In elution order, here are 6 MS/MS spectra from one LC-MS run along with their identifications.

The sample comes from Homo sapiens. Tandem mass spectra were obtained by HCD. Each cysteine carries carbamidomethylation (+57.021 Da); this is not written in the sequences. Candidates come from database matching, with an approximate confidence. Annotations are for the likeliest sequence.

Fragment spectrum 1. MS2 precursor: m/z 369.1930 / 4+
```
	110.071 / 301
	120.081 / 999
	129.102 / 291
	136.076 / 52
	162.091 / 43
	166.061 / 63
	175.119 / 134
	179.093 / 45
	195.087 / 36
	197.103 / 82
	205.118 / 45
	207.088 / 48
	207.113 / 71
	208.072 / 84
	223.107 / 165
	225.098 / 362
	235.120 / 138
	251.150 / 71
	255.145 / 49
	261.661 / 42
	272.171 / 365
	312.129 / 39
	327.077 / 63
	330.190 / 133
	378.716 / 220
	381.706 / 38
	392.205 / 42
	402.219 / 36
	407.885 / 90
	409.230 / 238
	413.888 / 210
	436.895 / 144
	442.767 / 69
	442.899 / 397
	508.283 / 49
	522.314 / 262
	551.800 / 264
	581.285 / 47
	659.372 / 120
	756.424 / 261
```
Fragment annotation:
| m/z | ion |
|---|---|
| 175.119 | y1 |
| 272.171 | y2 |
| 409.230 | y3 |
| 205.118 | y3++ |
| 522.314 | y4 |
| 261.661 | y4++ |
| 659.372 | y5 |
| 330.190 | y5++ |
| 756.424 | y6 |
| 378.716 | y6++ |
| 442.767 | y7++ |
| 508.283 | y8++ |
| 551.800 | y9++ |
| 413.888 | y10+++ |
| 442.899 | y11+++ |
| 255.145 | y2-NH3 |
| 392.205 | y3-NH3 |
| 207.113 | a2 |
| 197.103 | internal-SH-CO |
| 207.088 | internal-SH-H2O |
| 225.098 | internal-SH |
| 235.120 | internal-PH |
| 251.150 | internal-HL |
| 312.129 | internal-SHS |
| 110.071 | immonium H |
| 120.081 | immonium F |
Sequence: FSHSMKPHLHPR, probability 0.99

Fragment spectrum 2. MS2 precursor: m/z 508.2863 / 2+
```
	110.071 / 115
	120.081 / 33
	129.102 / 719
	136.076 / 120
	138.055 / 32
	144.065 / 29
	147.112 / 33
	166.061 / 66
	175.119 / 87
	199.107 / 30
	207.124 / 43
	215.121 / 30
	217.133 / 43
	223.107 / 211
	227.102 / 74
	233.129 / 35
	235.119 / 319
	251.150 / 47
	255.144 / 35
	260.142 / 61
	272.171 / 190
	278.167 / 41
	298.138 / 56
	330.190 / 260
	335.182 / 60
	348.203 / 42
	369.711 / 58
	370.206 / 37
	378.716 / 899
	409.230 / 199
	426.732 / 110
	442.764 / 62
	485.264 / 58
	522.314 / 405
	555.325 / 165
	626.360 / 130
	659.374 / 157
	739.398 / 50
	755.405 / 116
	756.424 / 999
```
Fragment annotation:
| m/z | ion |
|---|---|
| 175.119 | y1 |
| 272.171 | y2 |
| 409.230 | y3 |
| 522.314 | y4 |
| 659.374 | y5 |
| 330.190 | y5++ |
| 756.424 | y6 |
| 378.716 | y6++ |
| 442.764 | y7++ |
| 260.142 | b2 |
| 255.144 | y2-NH3 |
| 739.398 | y6-NH3 |
| 370.206 | y6-NH3++ |
| 207.124 | internal-PH-CO |
| 235.119 | internal-PH |
| 251.150 | internal-HL |
| 348.203 | internal-PHL |
| 485.264 | internal-PHLH |
| 110.071 | immonium H |
Sequence: MKPHLHPR, probability 0.99

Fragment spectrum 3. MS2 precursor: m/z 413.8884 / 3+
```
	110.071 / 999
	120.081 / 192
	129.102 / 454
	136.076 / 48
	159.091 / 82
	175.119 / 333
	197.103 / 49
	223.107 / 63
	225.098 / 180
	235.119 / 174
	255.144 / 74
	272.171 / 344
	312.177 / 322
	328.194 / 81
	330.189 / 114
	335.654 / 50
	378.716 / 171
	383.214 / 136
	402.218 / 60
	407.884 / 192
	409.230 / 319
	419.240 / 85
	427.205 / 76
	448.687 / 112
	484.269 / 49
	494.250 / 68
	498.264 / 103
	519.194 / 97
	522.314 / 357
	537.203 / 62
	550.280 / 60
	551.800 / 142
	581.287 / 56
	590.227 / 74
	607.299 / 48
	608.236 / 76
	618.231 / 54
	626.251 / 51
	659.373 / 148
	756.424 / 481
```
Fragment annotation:
| m/z | ion |
|---|---|
| 175.119 | y1 |
| 272.171 | y2 |
| 409.230 | y3 |
| 522.314 | y4 |
| 659.373 | y5 |
| 330.189 | y5++ |
| 756.424 | y6 |
| 378.716 | y6++ |
| 551.800 | y9++ |
| 225.098 | b2 |
| 581.287 | b5 |
| 255.144 | y2-NH3 |
| 197.103 | a2 |
| 407.884 | prec-H2O+++ |
| 235.119 | internal-PH |
| 494.250 | internal-MKPH |
| 110.071 | immonium H |
Sequence: HSMKPHLHPR, probability 0.99

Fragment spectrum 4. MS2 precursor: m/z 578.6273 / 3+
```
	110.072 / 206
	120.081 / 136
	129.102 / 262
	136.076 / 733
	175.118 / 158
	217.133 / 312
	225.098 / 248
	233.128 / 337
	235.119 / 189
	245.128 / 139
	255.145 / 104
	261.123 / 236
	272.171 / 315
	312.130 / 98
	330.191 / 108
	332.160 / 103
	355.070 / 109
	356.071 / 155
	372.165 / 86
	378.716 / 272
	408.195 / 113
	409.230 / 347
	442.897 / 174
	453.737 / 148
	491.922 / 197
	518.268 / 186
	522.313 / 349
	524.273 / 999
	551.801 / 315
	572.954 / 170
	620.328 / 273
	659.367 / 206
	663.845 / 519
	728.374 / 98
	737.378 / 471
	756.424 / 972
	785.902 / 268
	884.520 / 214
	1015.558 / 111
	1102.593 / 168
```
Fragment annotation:
| m/z | ion |
|---|---|
| 175.118 | y1 |
| 272.171 | y2 |
| 409.230 | y3 |
| 522.313 | y4 |
| 659.367 | y5 |
| 330.191 | y5++ |
| 756.424 | y6 |
| 378.716 | y6++ |
| 884.520 | y7 |
| 1015.558 | y8 |
| 1102.593 | y9 |
| 551.801 | y9++ |
| 620.328 | y10++ |
| 663.845 | y11++ |
| 442.897 | y11+++ |
| 737.378 | y12++ |
| 491.922 | y12+++ |
| 785.902 | y13++ |
| 524.273 | y13+++ |
| 261.123 | b2 |
| 408.195 | b3 |
| 255.145 | y2-NH3 |
| 728.374 | y12-H2O++ |
| 233.128 | a2 |
| 572.954 | prec-NH3+++ |
| 217.133 | internal-PF-CO |
| 225.098 | internal-SH |
| 235.119 | internal-PH |
| 245.128 | internal-PF |
| 312.130 | internal-SHS |
| 332.160 | internal-PFS |
| 372.165 | internal-FSH |
| 110.072 | immonium H |
| 120.081 | immonium F |
| 136.076 | immonium Y |
Sequence: YPFSHSMKPHLHPR, probability 0.99

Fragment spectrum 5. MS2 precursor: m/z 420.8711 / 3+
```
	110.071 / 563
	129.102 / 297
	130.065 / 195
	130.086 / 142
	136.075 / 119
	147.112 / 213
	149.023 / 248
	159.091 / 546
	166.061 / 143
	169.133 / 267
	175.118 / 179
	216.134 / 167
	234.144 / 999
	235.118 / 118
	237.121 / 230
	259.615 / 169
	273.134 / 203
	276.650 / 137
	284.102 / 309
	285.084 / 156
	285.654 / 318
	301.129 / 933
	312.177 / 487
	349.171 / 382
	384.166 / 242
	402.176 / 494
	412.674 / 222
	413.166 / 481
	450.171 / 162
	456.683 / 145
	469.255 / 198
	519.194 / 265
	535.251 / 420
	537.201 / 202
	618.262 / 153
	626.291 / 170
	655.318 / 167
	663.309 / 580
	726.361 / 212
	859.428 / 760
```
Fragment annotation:
| m/z | ion |
|---|---|
| 147.112 | y1 |
| 234.144 | y2 |
| 349.171 | y3 |
| 535.251 | y4 |
| 663.309 | y6 |
| 859.428 | y8 |
| 402.176 | b3 |
| 655.318 | b6 |
| 726.361 | b7 |
| 129.102 | y1-H2O |
| 130.086 | y1-NH3 |
| 216.134 | y2-H2O |
| 259.615 | y4-NH3++ |
| 384.166 | b3-H2O |
| 237.121 | a2 |
| 235.118 | internal-HP |
| 273.134 | internal-YH-CO |
| 301.129 | internal-YH |
| 626.291 | internal-PVGAWD |
| 110.071 | immonium H |
| 136.075 | immonium Y |
| 159.091 | immonium W |
Sequence: TYHPVGAWDSK, probability 0.99

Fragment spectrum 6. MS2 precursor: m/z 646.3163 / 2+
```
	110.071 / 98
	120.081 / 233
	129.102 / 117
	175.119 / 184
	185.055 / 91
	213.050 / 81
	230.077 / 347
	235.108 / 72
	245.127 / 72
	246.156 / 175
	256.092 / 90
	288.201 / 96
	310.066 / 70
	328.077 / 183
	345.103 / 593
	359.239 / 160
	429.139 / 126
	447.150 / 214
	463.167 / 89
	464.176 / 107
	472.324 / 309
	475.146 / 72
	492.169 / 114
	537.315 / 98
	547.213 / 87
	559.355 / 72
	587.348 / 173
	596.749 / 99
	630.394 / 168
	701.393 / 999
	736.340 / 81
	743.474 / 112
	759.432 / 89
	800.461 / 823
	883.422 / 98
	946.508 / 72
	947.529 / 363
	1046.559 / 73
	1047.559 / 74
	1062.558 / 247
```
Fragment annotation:
| m/z | ion |
|---|---|
| 175.119 | y1 |
| 246.156 | y2 |
| 359.239 | y3 |
| 472.324 | y4 |
| 587.348 | y5 |
| 701.393 | y6 |
| 800.461 | y7 |
| 947.529 | y8 |
| 1062.558 | y9 |
| 230.077 | b2 |
| 345.103 | b3 |
| 492.169 | b4 |
| 213.050 | b2-NH3 |
| 328.077 | b3-NH3 |
| 475.146 | b4-NH3 |
| 464.176 | a4 |
| 120.081 | immonium F |
Sequence: DNDFVNDIIAR, probability 0.99